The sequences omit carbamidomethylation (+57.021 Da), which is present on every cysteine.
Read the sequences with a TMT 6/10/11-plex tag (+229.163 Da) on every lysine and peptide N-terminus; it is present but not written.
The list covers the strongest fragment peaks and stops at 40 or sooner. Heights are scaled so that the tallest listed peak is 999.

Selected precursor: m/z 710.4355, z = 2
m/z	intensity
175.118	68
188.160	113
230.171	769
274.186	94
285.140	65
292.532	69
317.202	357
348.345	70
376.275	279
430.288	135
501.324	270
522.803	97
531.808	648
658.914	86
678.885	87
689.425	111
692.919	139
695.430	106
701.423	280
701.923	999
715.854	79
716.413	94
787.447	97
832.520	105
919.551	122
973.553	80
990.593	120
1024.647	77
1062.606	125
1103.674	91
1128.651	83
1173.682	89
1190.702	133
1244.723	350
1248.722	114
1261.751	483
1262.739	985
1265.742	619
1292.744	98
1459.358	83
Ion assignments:
| m/z | ion |
|---|---|
| 230.171 | tag ion |
| 317.202 | b(1) |
| 376.275 | y(1) |
| 430.288 | b(2) |
| 501.324 | b(3) |
| 522.803 | b(8)++ |
| 701.923 | parent-NH3++ |
| 716.413 | b(5) |
| 787.447 | b(6) |
| 832.520 | y(5) |
| 919.551 | y(6) |
| 973.553 | y(7)-NH3 |
| 990.593 | y(7) |
| 1103.674 | y(8) |
Match: SLASQATRK
Confidence: 0.99
PTMs: only the fixed ones | Chemical formula: C55[13C]8H112N16[15N]2O18 | Monoisotopic mass: 1418.8611 Da | Intensity explained: 41% | Cleavages seen: 7 of 8 | Organism: Homo sapiens | Neutral mass: 1418.856 Da

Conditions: Taxonomy: Homo sapiens. Recorded for this sample: material: lung tissue; clinical group: never-smoker lung adenocarcinoma without EGFR or ALK alteration; extract: tryptic peptides, high-pH reversed-phase fraction, global proteome; fraction: 13. Peptides were produced with trypsin as the protease. Precursors were fragmented using HCD; instrument: Q Exactive.